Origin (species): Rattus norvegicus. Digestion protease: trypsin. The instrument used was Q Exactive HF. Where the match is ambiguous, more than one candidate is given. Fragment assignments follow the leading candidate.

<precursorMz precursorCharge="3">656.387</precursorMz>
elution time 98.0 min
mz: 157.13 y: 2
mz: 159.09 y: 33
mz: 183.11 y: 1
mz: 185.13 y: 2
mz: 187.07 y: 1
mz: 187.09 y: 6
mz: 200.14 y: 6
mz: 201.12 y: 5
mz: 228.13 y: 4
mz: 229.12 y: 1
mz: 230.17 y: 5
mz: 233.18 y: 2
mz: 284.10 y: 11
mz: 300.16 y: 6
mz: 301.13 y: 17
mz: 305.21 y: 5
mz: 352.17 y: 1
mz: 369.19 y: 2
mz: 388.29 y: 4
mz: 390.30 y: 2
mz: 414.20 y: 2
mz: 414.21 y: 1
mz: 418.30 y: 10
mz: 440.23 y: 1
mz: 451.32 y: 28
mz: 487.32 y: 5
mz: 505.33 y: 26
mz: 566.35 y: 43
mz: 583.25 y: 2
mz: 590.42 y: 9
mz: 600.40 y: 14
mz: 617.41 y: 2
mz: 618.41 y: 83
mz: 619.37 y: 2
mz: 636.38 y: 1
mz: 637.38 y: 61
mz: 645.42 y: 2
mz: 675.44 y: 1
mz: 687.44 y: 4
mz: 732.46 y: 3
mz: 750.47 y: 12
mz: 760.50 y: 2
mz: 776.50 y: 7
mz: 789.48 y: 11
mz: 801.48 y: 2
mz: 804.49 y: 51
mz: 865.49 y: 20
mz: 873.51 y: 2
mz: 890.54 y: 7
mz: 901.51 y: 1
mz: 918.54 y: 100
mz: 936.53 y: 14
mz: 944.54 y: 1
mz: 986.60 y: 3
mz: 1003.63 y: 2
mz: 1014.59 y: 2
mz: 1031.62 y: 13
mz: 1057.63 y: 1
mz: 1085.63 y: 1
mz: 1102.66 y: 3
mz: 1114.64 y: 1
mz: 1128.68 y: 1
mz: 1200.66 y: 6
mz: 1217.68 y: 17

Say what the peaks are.
* 451.32 = y1 +K(tmtpro)
* 566.35 = y2 +D
* 637.38 = y3 +A
* 750.47 = y4 +I
* 865.49 = y5 +D
* 936.53 = y6 +A
* 418.30 = b1 +(tmtpro)-L
* 505.33 = b2 +S
* 618.41 = b3 +I
* 804.49 = b4 +W
* 918.54 = b5 +N
* 1031.62 = b6 +I
* 1102.66 = b7 +A
* 1217.68 = b8 +D
* 619.37 = y3-H2O
* 732.46 = y4-H2O
* 487.32 = b2-H2O
* 600.40 = b3-H2O
* 901.51 = b5-NH3
* 1014.59 = b6-NH3
* 1085.63 = b7-NH3
* 1200.66 = b8-NH3
* 390.30 = a1
* 590.42 = a3
* 776.50 = a4
* 890.54 = a5
* 1003.63 = a6
* 157.13 = internal IA-CO
* 183.11 = internal SI-H2O
* 185.13 = internal IA
* 187.07 = internal AD
* 200.14 = internal NI-CO
* 201.12 = internal SI
* 228.13 = internal NI
* 229.12 = internal DI
* 300.16 = internal IAD
* 301.13 = internal WN
* 414.20 = internal NIAD
* 414.21 = internal IWN
* 159.09 = Imm-W
* 305.21 = tag ion

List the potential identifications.
(tmtpro)-LSIWNIADIADK(tmtpro)
Confidence: secure